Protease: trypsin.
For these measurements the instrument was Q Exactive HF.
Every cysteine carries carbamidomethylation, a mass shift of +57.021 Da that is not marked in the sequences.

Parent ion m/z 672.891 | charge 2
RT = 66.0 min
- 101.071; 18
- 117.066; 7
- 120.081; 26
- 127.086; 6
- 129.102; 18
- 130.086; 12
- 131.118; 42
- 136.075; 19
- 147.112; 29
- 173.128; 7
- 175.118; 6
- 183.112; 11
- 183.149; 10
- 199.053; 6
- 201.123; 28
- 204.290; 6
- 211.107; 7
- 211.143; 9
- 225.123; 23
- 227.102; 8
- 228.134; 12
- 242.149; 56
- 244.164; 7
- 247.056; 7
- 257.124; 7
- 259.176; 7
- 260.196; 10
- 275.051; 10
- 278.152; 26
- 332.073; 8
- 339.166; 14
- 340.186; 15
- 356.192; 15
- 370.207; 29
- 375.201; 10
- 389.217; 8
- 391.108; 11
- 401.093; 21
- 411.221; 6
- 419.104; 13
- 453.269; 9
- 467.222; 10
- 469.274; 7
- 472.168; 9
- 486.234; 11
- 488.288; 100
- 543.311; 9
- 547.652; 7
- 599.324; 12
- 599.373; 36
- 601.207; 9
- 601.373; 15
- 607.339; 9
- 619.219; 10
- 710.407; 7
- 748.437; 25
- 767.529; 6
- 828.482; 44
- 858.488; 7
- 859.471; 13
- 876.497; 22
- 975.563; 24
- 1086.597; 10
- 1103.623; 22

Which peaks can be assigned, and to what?
y1 147.11 | y2 278.15 | y4 488.29 | y5 601.37 | y6 748.44 | y7 876.50 | y8 975.56 | y9 1103.62 | b2 242.15 | b3 370.21 | b4 469.27 | y1-H2O 129.10 | y1-NH3 130.09 | y7-NH3 859.47 | y9-NH3 1086.60 | b2-NH3 225.12 | int. LP-CO 183.15 | int. LP 211.14 | int. QV 228.13 | int. QQ 257.12 | int. QQV 356.19 | int. VQF 375.20 | int. QFL 389.22 | imm(Q) 101.07 | imm(F) 120.08

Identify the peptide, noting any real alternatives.
LQQVQFLPIMK - 99%